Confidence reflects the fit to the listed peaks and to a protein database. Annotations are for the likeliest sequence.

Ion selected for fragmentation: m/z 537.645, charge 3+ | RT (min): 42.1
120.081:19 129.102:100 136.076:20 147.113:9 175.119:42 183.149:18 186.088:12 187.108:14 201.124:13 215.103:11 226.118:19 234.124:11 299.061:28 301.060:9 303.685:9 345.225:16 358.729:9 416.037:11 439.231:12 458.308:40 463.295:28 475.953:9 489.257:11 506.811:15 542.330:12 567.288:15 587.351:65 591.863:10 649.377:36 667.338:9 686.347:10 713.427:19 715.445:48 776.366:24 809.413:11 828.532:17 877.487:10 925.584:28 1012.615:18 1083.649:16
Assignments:
  175.119 y1 +R
  345.225 y3 +GL
  458.308 y4 +L
  587.351 y5 +E
  715.445 y6 +K
  828.532 y7 +L
  925.584 y8 +P
  463.295 y8^2+
  1012.615 y9 +S
  506.811 y9^2+
  1083.649 y10 +A
  542.330 y10^2+
  591.863 y11^2+ +V
  649.377 y12^2+ +D
  713.427 y13^2+ +K
  475.953 y13^3+
  186.088 b2 +AN
  686.347 b7
  187.108 int(DV-CO)
  215.103 int(DV)
Best match: ANKDVASPLKELGLR
Estimated probability: 0.99
Formula: C70H123N21O22 | Calculated monoisotopic mass: 1609.9152 Da | Share of listed intensity explained: 56% | Cleavages seen: 12 of 14 | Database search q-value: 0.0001 | Protein: Nucleoporin NUP188 (NUP188, Q5SRE5) | Position in protein: 63-77 | Protein's organism: Homo sapiens | Measured neutral mass: 1609.913 Da | Residues the ladder does not order: A1-N2, G13-L14

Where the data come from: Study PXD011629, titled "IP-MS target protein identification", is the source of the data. Experimental condition: material: SDS-PAGE gel band of immunoprecipitate; treatment: immunoprecipitation with monoclonal antibody; extract: antibody pull-down, in-gel digest. For digestion, trypsin was used. Fragmentation was done with HCD.